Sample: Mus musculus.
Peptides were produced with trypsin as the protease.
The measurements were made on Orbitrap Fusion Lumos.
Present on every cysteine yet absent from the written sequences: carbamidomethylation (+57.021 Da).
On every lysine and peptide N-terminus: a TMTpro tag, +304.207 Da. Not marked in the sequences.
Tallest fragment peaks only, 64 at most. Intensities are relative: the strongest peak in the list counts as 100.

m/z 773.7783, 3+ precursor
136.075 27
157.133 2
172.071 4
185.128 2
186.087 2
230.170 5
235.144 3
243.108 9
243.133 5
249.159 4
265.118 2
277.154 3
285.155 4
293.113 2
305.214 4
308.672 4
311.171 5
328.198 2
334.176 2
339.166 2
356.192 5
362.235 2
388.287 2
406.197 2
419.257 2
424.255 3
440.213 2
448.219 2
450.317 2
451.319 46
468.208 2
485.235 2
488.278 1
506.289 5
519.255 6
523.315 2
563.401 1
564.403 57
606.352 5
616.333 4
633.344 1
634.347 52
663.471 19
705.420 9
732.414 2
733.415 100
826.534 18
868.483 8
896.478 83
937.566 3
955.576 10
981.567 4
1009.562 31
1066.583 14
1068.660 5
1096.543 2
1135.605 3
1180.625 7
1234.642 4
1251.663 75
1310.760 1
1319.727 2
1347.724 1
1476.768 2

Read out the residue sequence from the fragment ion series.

Charge 3+ and m/z 773.7783 put the neutral mass of the precursor at 2318.313 Da.

Take water plus a proton (19.018) as the start and read the y series from the C-terminus:
y1 451.319: +432.301 = K(+304.21)
y2 564.403: +113.084 = L/I
y3 663.471: +99.068 = V
y4 826.534: +163.063 = Y
y5 955.576: +129.042 = E
y6 1068.660: +113.084 = L/I
y? 1310.760: +242.100 = a gap (could be N + Q, in either order)
The whole peptide (MH+) lies 1008.56 above the last y ion, matching residues not identified by this step

b fragments, read from the N-terminus, starting with one proton (1.007):
b1 362.235: +361.228 = G with the terminal +304.21
b2 419.257: +57.022 = G
b3 506.289: +87.032 = S
b4 634.347: +128.058 = Q
b5 733.415: +99.068 = V
b6 896.478: +163.063 = Y
b7 1009.562: +113.084 = L/I
b8 1066.583: +57.021 = G
b9 1180.625: +114.042 = N
b10 1251.663: +71.038 = A

The peptide assignment is GGSQVYIGNALEYVLK, for which the calculated mass is 2318.313 Da. These steps cannot tell L from I.

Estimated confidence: 0.99
Matched peaks:
| m/z | ion |
|---|---|
| 136.075 | imm Y |
| 157.133 | internal AL-CO |
| 172.071 | internal GN |
| 185.128 | internal AL |
| 186.087 | internal NA |
| 243.108 | internal GNA |
| 243.133 | internal LE |
| 249.159 | internal YI-CO |
| 265.118 | internal EY-CO |
| 277.154 | internal YI |
| 285.155 | internal IGN |
| 293.113 | internal EY |
| 305.214 | tag ion |
| 334.176 | internal YIG |
| 356.192 | internal IGNA |
| 362.235 | b_1 |
| 406.197 | internal LEY |
| 419.257 | b_2 |
| 448.219 | internal YIGN |
| 451.319 | y_1 |
| 488.278 | b_3-H2O |
| 506.289 | b_3 |
| 564.403 | y_2 |
| 606.352 | a_4 |
| 616.333 | b_4-H2O |
| 634.347 | b_4 |
| 663.471 | y_3 |
| 705.420 | a_5 |
| 733.415 | b_5 |
| 826.534 | y_4 |
| 868.483 | a_6 |
| 896.478 | b_6 |
| 937.566 | y_5-H2O |
| 955.576 | y_5 |
| 981.567 | a_7 |
| 1009.562 | b_7 |
| 1066.583 | b_8 |
| 1068.660 | y_6 |
| 1180.625 | b_9 |
| 1234.642 | b_10-NH3 |
| 1251.663 | b_10 |
| 1310.760 | y_9 |
| 1347.724 | b_11-NH3 |
| 1476.768 | b_12-NH3 |